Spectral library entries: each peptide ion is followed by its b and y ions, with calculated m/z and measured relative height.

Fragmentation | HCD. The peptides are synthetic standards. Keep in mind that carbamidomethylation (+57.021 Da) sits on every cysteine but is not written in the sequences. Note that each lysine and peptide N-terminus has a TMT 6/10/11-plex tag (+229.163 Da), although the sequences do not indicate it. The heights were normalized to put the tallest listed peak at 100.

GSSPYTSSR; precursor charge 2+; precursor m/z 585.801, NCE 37
<pre>
(175.119 100) = y1;
(287.192 13) = b1;
(349.183 15) = y3;
(374.224 21) = b2;
(461.256 85) = b3;
(710.347 38) = y6;
(721.372 92) = b5;
(797.379 22) = y7;
(822.419 49) = b6;
(884.411 14) = y8;
(909.452 46) = b7
</pre>

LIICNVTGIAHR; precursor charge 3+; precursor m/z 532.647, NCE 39
<pre>
(156.593 1) = y2²⁺;
(175.119 35) = y1;
(192.111 1) = y3²⁺;
(248.653 2) = y4²⁺;
(277.164 3) = y5²⁺;
(312.178 8) = y2;
(327.688 5) = y6²⁺;
(343.254 29) = b1;
(383.215 26) = y3;
(456.338 96) = b2;
(496.299 10) = y4;
(553.320 64) = y5;
(569.422 80) = b3;
(654.368 100) = y6;
(729.453 30) = b4;
(753.437 9) = y7;
(843.496 38) = b5;
(867.480 7) = y8;
(942.564 2) = b6;
(1027.510 2) = y9
</pre>

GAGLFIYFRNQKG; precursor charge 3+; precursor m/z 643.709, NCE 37
<pre>
(120.081 41) = imm(F);
(287.192 10) = b1;
(358.229 11) = b2;
(415.250 11) = b3;
(416.254 5) = y5²⁺;
(433.297 20) = y2;
(489.788 5) = y6²⁺;
(528.334 40) = b4;
(561.356 16) = y3;
(571.319 7) = y7²⁺;
(627.863 19) = b9²⁺;
(675.403 100) = b5;
(701.396 11) = y9²⁺;
(757.938 3) = y10²⁺;
(786.448 11) = y11²⁺;
(788.487 45) = b6;
(821.967 8) = y12²⁺;
(831.500 2) = y5;
(951.550 14) = b7;
(1098.619 4) = b8;
(1141.632 3) = y7;
(1254.720 3) = b9
</pre>

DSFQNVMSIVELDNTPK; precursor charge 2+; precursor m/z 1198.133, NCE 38
<pre>
(345.197 24) = b1;
(376.276 23) = y1;
(432.229 22) = b2;
(473.328 100) = y2;
(574.376 10) = y3;
(579.298 23) = b3;
(688.419 19) = y4;
(707.356 32) = b4;
(803.446 7) = y5;
(821.399 67) = b5;
(916.530 6) = y6;
(920.468 36) = b6;
(1045.573 5) = y7;
(1051.508 21) = b7;
(1138.540 20) = b8;
(1144.641 5) = y8;
(1251.624 7) = b9;
(1257.725 2) = y9;
(1344.757 2) = y10;
(1350.693 6) = b10;
(1475.798 2) = y11;
(1479.735 4) = b11;
(1707.846 2) = b13
</pre>

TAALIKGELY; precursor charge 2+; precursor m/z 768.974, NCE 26
<pre>
(331.218 9) = b1;
(402.255 9) = b2;
(473.292 13) = b3;
(528.863 31) = b6²⁺;
(557.373 7) = b7²⁺;
(586.376 15) = b4;
(621.895 63) = b8²⁺;
(678.437 100) = b9²⁺;
(699.460 15) = b5;
(838.487 25) = y5;
(951.571 16) = y6;
(1064.655 11) = y7;
(1135.692 13) = y8;
(1206.729 20) = y9
</pre>

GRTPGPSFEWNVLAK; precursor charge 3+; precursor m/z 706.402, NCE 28
<pre>
(376.276 50) = y1;
(447.313 83) = y2;
(560.397 100) = y3;
(579.809 50) = b9²⁺;
(659.465 33) = y4;
(672.849 33) = b10²⁺;
(729.870 83) = b11²⁺;
(773.508 17) = y5;
(779.404 50) = b12²⁺;
(835.946 33) = b13²⁺
</pre>